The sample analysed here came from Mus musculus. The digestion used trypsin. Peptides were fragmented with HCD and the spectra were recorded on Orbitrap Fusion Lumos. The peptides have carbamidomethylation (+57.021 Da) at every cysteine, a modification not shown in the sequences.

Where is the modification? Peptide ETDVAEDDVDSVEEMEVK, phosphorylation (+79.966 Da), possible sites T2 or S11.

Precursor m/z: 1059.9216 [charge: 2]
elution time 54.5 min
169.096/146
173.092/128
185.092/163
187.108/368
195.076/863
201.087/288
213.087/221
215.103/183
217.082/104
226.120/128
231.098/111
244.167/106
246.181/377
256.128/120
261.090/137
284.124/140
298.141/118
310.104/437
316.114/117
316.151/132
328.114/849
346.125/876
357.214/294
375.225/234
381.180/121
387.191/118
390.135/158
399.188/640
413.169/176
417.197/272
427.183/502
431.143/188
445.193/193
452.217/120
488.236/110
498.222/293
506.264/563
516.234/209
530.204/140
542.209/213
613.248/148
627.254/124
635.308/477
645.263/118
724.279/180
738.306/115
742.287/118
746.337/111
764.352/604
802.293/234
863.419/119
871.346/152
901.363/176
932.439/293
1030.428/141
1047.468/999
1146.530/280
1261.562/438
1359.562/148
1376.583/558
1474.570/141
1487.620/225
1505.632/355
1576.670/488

S11 is the modified position, so the peptide reads ETDVAEDDVDS(+79.97)VEEMEVK. When tested against b3 at 346.125, b4 at 445.193 and b5 at 516.234, the placement at S11 holds and the placement at T2 does not.

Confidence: almost certain, 99%
Assignments: int. AE-CO at 173.09 | int. DV-CO at 187.11 | int. AE at 201.09 | b2-H2O at 213.09 | int. DV at 215.10 | int. TD at 217.08 | b2 at 231.10 | y2 at 246.18 | int. EM at 261.09 | int. TDV-H2O at 298.14 | int. AED at 316.11 | int. TDV at 316.15 | b3-H2O at 328.11 | b3 at 346.13 | y3-H2O at 357.21 | y3 at 375.23 | int. TDVA at 387.19 | int. EEM at 390.14 | a4 at 417.20 | b4-H2O at 427.18 | int. AEDD at 431.14 | b4 at 445.19 | a5 at 488.24 | b5-H2O at 498.22 | y4 at 506.26 | b5 at 516.23 | y5 at 635.31 | b7-H2O at 742.29 | y6-H2O at 746.34 | y6 at 764.35 | y7 at 863.42 | y8-H3PO4 at 932.44 | y8 at 1030.43 | y9-H3PO4 at 1047.47 | y10-H3PO4 at 1146.53 | y11-H3PO4 at 1261.56 | y12-H3PO4 at 1376.58 | y12 at 1474.57 | y13-H3PO4 at 1505.63 | y14-H3PO4 at 1576.67